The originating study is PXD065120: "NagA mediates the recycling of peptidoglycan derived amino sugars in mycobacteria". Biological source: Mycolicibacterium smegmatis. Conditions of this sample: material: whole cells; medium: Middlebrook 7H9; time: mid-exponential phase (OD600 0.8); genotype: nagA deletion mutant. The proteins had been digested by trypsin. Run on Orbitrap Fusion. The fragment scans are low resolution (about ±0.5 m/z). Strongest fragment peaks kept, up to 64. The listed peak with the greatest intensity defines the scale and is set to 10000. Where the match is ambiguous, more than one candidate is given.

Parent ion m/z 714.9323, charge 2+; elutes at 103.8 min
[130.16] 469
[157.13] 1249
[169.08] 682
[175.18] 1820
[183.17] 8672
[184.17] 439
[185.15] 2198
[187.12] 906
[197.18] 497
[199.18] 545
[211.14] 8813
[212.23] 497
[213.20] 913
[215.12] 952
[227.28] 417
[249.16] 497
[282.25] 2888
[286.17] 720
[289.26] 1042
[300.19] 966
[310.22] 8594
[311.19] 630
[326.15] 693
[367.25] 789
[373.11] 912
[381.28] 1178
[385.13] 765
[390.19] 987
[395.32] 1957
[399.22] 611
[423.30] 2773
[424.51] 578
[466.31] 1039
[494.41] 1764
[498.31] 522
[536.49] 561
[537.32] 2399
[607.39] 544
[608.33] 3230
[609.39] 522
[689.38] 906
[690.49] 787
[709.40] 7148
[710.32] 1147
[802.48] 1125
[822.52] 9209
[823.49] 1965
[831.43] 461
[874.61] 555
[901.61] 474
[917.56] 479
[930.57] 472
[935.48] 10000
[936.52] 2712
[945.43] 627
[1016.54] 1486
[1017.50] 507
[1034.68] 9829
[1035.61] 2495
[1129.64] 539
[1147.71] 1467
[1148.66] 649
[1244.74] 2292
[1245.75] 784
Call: IAPIVILTAFSQR (99%)
Modified residues: none; Error: +0.0 ppm; Explained intensity: 61%; Neutral mass: 1427.850 Da
Matched peaks: y8 at 935.48, y9 at 1034.68, y7 at 822.52, y6 at 709.40, y5 at 608.33, b3 at 282.25, y8 M+1 at 936.52, y9 M+1 at 1035.61, y4 at 537.32, y11 at 1244.74, b2 at 185.15, y7 M+1 at 823.49, b4 at 395.32, y1 at 175.18, b5 at 494.41, y9-H2O at 1016.54, y10 at 1147.71, a2 or y1-H2O at 157.13, y6 M+1 at 710.32, a5 at 466.31, y3 at 390.19, a4 at 367.25, y11 M+1 at 1245.75, y2-NH3 at 286.17, y10 M+1 at 1148.66, b9-H2O at 874.61, b6 at 607.39, y10-H2O at 1129.64, y5 M+1 at 609.39, y9-H2O M+1 at 1017.50, y8-H2O at 917.56